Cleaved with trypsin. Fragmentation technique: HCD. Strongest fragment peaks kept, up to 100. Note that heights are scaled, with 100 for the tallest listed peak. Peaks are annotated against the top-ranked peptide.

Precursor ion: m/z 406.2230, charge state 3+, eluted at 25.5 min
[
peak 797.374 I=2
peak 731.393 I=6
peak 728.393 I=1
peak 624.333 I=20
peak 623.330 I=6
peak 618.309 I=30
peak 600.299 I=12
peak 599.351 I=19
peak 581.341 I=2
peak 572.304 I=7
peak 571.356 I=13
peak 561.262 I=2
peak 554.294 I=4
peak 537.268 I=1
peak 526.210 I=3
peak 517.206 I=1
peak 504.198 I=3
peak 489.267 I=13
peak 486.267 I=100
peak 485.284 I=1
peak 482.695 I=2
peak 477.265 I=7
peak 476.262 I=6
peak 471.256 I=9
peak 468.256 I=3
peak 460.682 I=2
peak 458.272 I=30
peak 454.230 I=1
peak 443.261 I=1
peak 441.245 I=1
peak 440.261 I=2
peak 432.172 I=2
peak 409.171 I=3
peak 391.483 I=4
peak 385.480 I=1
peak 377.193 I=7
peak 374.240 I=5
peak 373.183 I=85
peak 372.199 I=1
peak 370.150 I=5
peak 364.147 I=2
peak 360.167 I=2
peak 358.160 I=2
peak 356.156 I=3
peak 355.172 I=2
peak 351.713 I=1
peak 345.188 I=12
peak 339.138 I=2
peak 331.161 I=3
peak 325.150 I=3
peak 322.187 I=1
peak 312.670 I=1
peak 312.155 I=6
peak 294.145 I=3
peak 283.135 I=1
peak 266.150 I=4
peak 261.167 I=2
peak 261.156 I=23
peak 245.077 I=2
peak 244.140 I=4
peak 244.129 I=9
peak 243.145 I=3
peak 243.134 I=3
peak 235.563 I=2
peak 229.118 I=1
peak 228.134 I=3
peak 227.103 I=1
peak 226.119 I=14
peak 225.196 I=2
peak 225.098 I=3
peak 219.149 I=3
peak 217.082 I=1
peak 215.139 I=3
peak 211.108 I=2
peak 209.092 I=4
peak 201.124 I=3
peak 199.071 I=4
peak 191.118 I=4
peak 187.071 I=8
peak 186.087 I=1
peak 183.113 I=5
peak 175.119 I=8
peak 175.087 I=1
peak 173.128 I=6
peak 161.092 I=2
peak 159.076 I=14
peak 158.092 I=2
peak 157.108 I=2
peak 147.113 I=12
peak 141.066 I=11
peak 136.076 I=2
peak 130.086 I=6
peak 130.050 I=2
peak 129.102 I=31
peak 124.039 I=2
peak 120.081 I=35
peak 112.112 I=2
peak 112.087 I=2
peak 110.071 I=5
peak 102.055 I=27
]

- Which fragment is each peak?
  147.113  y1
261.156  y2
374.240  y3
489.267  y4
618.309  y5
731.393  y6
244.140  b2
373.183  b3
486.267  b4
599.351  b5
728.393  b6
129.102  y1-H2O
130.086  y1-NH3
243.145  y2-H2O
244.129  y2-NH3
471.256  y4-H2O
600.299  y5-H2O
355.172  b3-H2O
356.156  b3-NH3
468.256  b4-H2O
581.341  b5-H2O
345.188  a3
458.272  a4
571.356  a5
199.071  internal SE-H2O
201.124  internal S(+27.99)L-CO
211.108  internal S(+27.99)L-H2O
215.139  internal EL-CO
217.082  internal SE
228.134  internal LN
229.118  internal S(+27.99)L
243.134  internal EL
245.077  internal ES(+27.99)
358.160  internal LES(+27.99)
102.055  Imm-E
112.087  Imm-R-NH3

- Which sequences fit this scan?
  RSELLES(+27.99)LNK (confidence 90%)

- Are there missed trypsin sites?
  The missed-cleavage count is 1, with no cut after R1.

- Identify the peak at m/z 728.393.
  m/z 728.393 is assigned as b6, that is, the first 6 residues (RSELLE), charge 1+.

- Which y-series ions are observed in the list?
  y1, y2, y3, y4, y5 and y6.

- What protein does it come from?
  Pregnancy zone protein (Pzp, Q61838), residues 1175 to 1184.